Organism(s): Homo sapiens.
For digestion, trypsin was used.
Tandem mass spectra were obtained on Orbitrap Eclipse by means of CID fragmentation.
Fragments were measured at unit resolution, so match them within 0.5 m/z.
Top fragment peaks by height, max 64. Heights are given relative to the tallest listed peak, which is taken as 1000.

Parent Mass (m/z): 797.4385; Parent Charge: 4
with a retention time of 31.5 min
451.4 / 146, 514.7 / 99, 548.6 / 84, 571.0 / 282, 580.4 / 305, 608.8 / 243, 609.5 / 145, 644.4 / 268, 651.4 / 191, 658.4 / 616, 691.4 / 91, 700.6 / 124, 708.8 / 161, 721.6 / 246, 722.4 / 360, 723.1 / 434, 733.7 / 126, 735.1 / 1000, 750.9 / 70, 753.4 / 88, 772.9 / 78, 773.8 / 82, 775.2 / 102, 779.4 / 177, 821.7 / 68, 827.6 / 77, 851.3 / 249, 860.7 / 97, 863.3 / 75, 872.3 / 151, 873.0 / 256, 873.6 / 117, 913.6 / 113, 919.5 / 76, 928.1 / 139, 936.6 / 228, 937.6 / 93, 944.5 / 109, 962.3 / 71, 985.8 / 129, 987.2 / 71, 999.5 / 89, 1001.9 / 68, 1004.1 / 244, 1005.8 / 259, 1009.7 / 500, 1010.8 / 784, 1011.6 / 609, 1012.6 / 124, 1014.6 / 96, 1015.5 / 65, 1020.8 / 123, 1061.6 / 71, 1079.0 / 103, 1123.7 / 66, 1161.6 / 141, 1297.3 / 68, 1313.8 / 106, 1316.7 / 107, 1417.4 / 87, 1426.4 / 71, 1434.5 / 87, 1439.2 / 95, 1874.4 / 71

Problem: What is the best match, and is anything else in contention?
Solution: (tmtpro)-RGPEVTSQGVQTSSPAC(cam)K(tmtpro)QEK(tmtpro)
Match probability: 0.99

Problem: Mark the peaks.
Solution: 451.4 = y1, 571.0 = y4^2+, 580.4 = y2, 608.8 = b9^2+, 658.4 = b10^2+, 691.4 = y3-NH3, 722.4 = b11^2+, 735.1 = y7^2+, 772.9 = b12^2+, 873.0 = y10^2+, 936.6 = y11^2+, 944.5 = b6 or b16^2+, 1014.6 = y13^2+ or b7-NH3, 1079.0 = y14^2+, 1123.7 = y4-NH3

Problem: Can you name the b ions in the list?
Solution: b9, b10, b11 and b12.

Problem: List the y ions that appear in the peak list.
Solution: y1, y2, y4, y7, y10, y11 and y14.